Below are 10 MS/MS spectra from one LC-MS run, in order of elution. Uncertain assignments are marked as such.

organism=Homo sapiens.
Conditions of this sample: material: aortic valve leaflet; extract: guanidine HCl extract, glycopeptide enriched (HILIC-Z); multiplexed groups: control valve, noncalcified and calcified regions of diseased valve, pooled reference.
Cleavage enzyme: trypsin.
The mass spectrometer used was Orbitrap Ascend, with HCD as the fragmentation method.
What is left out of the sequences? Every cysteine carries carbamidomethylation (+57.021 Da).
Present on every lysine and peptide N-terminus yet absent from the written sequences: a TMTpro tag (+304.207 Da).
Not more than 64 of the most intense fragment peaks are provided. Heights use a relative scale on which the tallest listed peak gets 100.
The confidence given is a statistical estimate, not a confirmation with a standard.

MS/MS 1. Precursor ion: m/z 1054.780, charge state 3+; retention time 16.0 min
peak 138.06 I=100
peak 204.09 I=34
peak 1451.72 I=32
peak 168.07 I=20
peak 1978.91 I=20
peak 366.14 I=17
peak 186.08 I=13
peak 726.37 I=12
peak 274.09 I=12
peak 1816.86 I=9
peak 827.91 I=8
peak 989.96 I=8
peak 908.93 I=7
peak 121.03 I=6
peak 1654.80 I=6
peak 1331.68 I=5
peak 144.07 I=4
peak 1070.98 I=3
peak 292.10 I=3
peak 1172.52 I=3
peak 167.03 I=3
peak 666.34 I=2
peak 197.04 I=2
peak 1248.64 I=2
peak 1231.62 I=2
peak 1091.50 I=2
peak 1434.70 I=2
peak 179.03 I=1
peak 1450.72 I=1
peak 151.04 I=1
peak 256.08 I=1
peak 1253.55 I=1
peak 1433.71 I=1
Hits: no peptide assigned

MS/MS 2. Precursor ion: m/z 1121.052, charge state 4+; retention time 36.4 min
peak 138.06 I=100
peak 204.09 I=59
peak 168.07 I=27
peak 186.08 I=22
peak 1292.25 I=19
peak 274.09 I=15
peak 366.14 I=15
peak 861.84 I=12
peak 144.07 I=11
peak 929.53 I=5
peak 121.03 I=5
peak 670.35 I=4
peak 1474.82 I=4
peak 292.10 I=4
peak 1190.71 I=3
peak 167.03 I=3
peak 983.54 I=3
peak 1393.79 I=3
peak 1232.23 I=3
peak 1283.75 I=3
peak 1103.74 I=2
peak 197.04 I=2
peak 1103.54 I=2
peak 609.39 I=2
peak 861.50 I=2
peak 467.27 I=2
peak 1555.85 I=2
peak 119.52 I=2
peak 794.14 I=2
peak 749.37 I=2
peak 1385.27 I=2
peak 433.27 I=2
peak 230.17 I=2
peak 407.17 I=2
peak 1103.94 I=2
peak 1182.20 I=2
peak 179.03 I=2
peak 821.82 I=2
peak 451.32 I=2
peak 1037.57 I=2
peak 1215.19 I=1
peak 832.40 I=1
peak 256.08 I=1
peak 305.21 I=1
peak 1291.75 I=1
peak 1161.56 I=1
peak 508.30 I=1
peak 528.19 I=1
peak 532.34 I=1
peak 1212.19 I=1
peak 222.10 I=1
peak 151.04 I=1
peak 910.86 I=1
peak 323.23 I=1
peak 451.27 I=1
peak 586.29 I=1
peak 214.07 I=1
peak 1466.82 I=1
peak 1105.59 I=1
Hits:
1) QVIQNVTHKDSAK carrying about 2101 Da of N-glycan of unsettled composition: 90%
Peak assignments: 138.06 oxonium HexNAc fragment, 204.09 oxonium HexNAc, 168.07 oxonium HexNAc-2H2O, 186.08 oxonium HexNAc-H2O, 1292.25 Y1 2+, 274.09 oxonium NeuAc-H2O, 366.14 oxonium HexHexNAc, 861.84 Y1 3+, 144.07 oxonium HexNAc fragment, 929.53 Y2 3+, 1474.82 Y3 2+, 292.10 oxonium NeuAc, 1190.71 Y0 2+, 983.54 Y3 3+, 1393.79 Y2 2+, 609.39 y3, 1555.85 Y4 2+, 794.14 Y0 3+, 433.27 b1, 451.32 y1, 1037.57 Y4 3+, 305.21 whole tag, 528.19 oxonium Hex2HexNAc, 532.34 b2, 1466.82 Y2+Fuc 2+

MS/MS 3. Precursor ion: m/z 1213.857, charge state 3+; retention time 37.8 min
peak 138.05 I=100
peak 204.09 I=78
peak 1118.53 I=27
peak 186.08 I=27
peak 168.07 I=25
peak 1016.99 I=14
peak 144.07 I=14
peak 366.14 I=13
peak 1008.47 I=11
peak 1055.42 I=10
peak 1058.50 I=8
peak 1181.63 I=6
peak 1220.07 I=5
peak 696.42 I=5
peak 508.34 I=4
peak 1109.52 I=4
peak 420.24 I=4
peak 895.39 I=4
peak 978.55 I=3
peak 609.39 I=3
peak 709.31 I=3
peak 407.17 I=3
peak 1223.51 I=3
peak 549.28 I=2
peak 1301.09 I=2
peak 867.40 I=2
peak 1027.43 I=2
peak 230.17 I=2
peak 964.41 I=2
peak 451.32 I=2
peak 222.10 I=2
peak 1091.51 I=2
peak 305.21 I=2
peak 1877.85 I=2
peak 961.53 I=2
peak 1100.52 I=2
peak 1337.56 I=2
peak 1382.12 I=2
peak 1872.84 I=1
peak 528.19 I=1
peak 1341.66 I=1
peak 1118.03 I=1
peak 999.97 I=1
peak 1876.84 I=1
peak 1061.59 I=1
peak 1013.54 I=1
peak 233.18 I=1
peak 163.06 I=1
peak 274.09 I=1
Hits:
1) DECWCPANSTGK, glycosylated (about 1607 Da of glycan, composition uncertain): 90%
Peak assignments: 138.05 oxonium HexNAc fragment, 204.09 oxonium HexNAc, 1118.53 Y1 2+, 186.08 oxonium HexNAc-H2O, 168.07 oxonium HexNAc-2H2O, 1016.99 Y0 2+, 144.07 oxonium HexNAc fragment, 366.14 oxonium HexHexNAc, 1055.42 b5, 1220.07 Y2 2+, 696.42 y4, 508.34 y2, 420.24 b1, 895.39 b4, 978.55 y7, 609.39 y3, 709.31 b3, 1223.51 b7, 549.28 b2, 1301.09 Y3 2+, 867.40 a4, 1027.43 a5, 451.32 y1, 305.21 whole tag, 961.53 y7-NH3, 1337.56 b8, 1382.12 Y4 2+, 528.19 oxonium Hex2HexNAc

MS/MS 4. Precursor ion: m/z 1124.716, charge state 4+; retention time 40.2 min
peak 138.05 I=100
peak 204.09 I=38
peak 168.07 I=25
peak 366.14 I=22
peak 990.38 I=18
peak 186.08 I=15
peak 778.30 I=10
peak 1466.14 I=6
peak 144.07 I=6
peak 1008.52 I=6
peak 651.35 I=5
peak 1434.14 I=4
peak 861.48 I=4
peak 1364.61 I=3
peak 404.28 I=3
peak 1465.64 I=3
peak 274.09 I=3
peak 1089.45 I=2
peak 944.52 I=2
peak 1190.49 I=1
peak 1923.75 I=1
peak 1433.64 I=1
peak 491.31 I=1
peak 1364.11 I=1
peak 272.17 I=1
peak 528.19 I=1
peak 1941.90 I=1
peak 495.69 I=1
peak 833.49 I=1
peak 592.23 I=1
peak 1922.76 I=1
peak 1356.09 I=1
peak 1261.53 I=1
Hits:
1) VSCPIM(ox)PCSNATVPDGECCPR plus an N-glycan near 1769 Da; its composition is open: 90%
Peak assignments: 138.05 oxonium HexNAc fragment, 204.09 oxonium HexNAc, 168.07 oxonium HexNAc-2H2O, 366.14 oxonium HexHexNAc, 990.38 y8, 186.08 oxonium HexNAc-H2O, 778.30 y6, 1466.14 Y1 2+ M+1, 144.07 oxonium HexNAc fragment, 1008.52 b6, 651.35 b3, 861.48 b5, 1364.61 Y0 2+ M+1, 404.28 b1, 1465.64 Y1 2+, 1089.45 y9, 944.52 b6-CH4SO, 1190.49 y10, 491.31 b2, 1364.11 Y0 2+, 272.17 y2, 528.19 oxonium Hex2HexNAc, 495.69 y8 2+, 833.49 a5, 592.23 y4, 1261.53 y11

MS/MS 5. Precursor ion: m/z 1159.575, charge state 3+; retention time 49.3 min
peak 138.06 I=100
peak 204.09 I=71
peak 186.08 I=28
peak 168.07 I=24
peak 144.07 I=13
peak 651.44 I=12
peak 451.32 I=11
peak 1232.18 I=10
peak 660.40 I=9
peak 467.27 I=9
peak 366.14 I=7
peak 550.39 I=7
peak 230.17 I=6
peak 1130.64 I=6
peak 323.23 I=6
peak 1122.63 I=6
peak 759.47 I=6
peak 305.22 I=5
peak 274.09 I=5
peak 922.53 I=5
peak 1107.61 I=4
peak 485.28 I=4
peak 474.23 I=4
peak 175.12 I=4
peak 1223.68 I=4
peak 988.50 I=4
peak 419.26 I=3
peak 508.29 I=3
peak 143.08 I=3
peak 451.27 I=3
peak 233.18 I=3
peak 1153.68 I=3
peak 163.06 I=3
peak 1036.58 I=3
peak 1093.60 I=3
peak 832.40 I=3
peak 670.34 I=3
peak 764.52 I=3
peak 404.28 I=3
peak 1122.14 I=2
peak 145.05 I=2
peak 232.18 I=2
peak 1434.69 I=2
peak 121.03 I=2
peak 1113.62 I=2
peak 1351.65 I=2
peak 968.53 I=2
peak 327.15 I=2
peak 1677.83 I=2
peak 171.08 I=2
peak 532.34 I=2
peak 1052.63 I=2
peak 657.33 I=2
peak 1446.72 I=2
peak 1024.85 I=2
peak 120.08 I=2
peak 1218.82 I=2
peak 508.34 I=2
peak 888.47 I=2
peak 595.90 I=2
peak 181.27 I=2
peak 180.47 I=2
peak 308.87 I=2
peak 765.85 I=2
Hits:
1) NLQVYN(HexNAc2Hex5)ATSNSLTVK: 90%
Peak assignments: 138.06 oxonium HexNAc fragment, 204.09 oxonium HexNAc, 186.08 oxonium HexNAc-H2O, 168.07 oxonium HexNAc-2H2O, 144.07 oxonium HexNAc fragment, 651.44 y3, 451.32 y1, 1232.18 Y1 2+, 660.40 b3, 366.14 oxonium HexHexNAc, 550.39 y2, 1130.64 Y0 2+, 759.47 b4, 305.22 whole tag, 922.53 b5, 1107.61 b7, 419.26 b1, 1153.68 y8, 1036.58 b6, 764.52 y4, 532.34 b2, 1052.63 y7

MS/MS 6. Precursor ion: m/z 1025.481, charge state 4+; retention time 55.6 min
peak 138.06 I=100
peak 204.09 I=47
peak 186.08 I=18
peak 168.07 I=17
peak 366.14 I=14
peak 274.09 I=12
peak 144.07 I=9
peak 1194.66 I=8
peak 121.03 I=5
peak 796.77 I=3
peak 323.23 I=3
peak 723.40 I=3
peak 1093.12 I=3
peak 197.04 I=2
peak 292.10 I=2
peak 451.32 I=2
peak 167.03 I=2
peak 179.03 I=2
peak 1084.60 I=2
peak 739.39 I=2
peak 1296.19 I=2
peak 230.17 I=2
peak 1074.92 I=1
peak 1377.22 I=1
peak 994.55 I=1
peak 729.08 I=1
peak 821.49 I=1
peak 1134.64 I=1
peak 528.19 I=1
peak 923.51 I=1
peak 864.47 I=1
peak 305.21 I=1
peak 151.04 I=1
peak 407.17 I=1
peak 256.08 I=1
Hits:
1) TFADLAAHN(HexNAc4Hex5NeuAc1)QTFLK: 90%
Peak assignments: 138.06 oxonium HexNAc fragment, 204.09 oxonium HexNAc, 186.08 oxonium HexNAc-H2O, 168.07 oxonium HexNAc-2H2O, 366.14 oxonium HexHexNAc, 274.09 oxonium NeuAc-H2O, 144.07 oxonium HexNAc fragment, 1194.66 Y1 2+, 796.77 Y1 3+, 1093.12 Y0 2+, 292.10 oxonium NeuAc, 451.32 y1, 739.39 b4, 1296.19 Y2 2+, 1377.22 Y3 2+, 994.55 b7, 729.08 Y0 3+, 528.19 oxonium Hex2HexNAc, 923.51 b6, 864.47 Y2 3+, 305.21 whole tag

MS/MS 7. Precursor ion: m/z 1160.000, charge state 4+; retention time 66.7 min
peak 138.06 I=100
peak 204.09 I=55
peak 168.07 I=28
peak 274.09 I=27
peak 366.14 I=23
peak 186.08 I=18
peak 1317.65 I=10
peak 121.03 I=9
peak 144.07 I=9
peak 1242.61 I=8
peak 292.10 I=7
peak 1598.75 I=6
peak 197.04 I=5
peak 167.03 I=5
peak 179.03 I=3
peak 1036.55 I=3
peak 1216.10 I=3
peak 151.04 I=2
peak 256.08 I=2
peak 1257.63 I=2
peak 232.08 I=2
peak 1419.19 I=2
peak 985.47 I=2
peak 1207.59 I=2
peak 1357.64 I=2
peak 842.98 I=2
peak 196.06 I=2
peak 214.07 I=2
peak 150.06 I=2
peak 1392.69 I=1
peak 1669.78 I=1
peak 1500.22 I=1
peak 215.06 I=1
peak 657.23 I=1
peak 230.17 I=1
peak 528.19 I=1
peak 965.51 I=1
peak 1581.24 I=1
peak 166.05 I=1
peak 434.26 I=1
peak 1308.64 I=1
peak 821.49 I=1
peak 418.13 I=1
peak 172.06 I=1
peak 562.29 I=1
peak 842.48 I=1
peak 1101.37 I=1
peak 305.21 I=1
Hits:
1) EN(HexNAc4Hex5NeuAc2)LTAPGSDSAVFFEQGTTR isolated at M+1: 90%
Peak assignments: 138.06 oxonium HexNAc fragment, 204.09 oxonium HexNAc, 168.07 oxonium HexNAc-2H2O, 274.09 oxonium NeuAc-H2O, 366.14 oxonium HexHexNAc, 186.08 oxonium HexNAc-H2O, 1317.65 Y1 2+, 144.07 oxonium HexNAc fragment, 1242.61 y11, 292.10 oxonium NeuAc, 1598.75 y15, 1216.10 Y0 2+, 1419.19 Y2 2+, 985.47 y8, 1357.64 y12, 1669.78 y16, 1500.22 Y3 2+, 657.23 oxonium HexHexNAcNeuAc, 528.19 oxonium Hex2HexNAc, 1581.24 Y4 2+, 434.26 b1, 562.29 y5, 305.21 whole tag

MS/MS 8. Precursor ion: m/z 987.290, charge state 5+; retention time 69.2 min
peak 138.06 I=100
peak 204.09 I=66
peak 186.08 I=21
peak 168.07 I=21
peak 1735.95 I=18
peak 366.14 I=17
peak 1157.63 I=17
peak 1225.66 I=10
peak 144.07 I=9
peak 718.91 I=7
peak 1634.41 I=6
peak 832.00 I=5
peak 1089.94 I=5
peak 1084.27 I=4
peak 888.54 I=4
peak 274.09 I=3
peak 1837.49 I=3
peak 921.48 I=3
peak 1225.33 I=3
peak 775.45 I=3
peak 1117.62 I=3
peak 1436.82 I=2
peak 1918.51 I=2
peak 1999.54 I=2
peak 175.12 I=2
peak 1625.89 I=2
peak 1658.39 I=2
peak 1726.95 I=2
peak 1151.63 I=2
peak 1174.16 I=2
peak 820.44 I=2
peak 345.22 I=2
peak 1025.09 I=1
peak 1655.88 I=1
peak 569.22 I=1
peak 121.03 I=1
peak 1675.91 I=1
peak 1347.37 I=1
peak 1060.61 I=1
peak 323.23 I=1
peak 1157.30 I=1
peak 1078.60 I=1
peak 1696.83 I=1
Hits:
1) LSLHRPALEDLLLGSEAN(HexNAc5Hex4)LTCTLTGLR isolated at M+1: 90%
Peak assignments: 138.06 oxonium HexNAc fragment, 204.09 oxonium HexNAc, 186.08 oxonium HexNAc-H2O, 168.07 oxonium HexNAc-2H2O, 1735.95 Y1 2+, 366.14 oxonium HexHexNAc, 1157.63 Y1 3+, 1225.66 Y2 3+ M+1, 144.07 oxonium HexNAc fragment, 718.91 b10 2+, 1634.41 Y0 2+, 832.00 b12 2+, 1089.94 Y0 3+, 888.54 b13 2+, 1837.49 Y2 2+, 921.48 y8, 1225.33 Y2 3+, 775.45 b11 2+, 1117.62 b18 2+, 1436.82 b10, 1918.51 Y3 2+, 1999.54 Y4 2+, 175.12 y1, 1174.16 b19 2+, 820.44 y7, 345.22 y3, 1025.09 b16 2+, 1060.61 b17 2+

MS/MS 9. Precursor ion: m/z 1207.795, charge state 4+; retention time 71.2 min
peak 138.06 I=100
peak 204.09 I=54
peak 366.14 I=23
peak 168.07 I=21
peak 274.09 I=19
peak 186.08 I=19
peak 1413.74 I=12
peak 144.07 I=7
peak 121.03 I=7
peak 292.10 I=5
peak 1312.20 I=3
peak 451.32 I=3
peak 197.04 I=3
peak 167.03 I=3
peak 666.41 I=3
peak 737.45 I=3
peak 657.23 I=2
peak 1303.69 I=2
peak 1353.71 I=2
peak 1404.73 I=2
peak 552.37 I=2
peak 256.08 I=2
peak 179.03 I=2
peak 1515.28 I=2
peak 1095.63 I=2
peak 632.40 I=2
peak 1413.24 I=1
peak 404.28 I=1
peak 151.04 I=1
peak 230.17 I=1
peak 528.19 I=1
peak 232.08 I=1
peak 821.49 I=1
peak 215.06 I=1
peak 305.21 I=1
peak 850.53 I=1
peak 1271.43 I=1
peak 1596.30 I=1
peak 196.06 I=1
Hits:
1) VIDFN(HexNAc4Hex5NeuAc2)CTTSSVSSALANTK: 90%
Peak assignments: 138.06 oxonium HexNAc fragment, 204.09 oxonium HexNAc, 366.14 oxonium HexHexNAc, 168.07 oxonium HexNAc-2H2O, 274.09 oxonium NeuAc-H2O, 186.08 oxonium HexNAc-H2O, 1413.74 Y1 2+, 144.07 oxonium HexNAc fragment, 292.10 oxonium NeuAc, 1312.20 Y0 2+, 451.32 y1, 666.41 y3, 737.45 y4, 657.23 oxonium HexHexNAcNeuAc, 552.37 y2, 1515.28 Y2 2+, 1095.63 y8, 632.40 b3, 404.28 b1, 528.19 oxonium Hex2HexNAc, 305.21 whole tag, 850.53 y5, 1596.30 Y3 2+

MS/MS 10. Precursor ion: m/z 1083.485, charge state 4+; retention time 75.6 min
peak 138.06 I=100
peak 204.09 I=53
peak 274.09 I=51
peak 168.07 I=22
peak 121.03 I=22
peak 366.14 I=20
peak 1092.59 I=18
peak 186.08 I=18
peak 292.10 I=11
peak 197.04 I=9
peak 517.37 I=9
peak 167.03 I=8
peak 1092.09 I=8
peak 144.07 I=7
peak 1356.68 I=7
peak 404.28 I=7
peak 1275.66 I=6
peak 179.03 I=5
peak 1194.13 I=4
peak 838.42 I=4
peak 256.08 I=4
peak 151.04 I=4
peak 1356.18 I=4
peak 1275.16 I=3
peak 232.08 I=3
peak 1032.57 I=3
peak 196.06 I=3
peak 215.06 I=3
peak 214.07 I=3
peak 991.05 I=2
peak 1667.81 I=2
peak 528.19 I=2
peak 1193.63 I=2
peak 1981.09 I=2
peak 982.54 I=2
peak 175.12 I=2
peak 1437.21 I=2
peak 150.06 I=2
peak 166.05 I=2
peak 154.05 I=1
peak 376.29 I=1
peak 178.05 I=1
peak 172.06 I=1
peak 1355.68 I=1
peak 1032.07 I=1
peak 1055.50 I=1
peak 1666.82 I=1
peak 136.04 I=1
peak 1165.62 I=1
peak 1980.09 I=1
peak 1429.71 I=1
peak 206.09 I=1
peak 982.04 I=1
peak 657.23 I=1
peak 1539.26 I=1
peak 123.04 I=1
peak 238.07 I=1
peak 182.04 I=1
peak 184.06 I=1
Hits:
1) VLPVNVTDYCQLVR carrying about 2351 Da of N-glycan of unsettled composition: 90%
Peak assignments: 138.06 oxonium HexNAc fragment, 204.09 oxonium HexNAc, 168.07 oxonium HexNAc-2H2O, 366.14 oxonium HexHexNAc, 1092.59 Y1 2+ M+1, 186.08 oxonium HexNAc-H2O, 517.37 b2, 1092.09 Y1 2+, 144.07 oxonium HexNAc fragment, 1356.68 Y4 2+ M+2, 404.28 b1, 1194.13 Y2 2+ M+1, 838.42 y6, 1356.18 Y4 2+ M+1, 528.19 oxonium Hex2HexNAc, 1193.63 Y2 2+, 1981.09 Y0 M+1, 175.12 y1, 376.29 a1, 1355.68 Y4 2+, 1980.09 Y0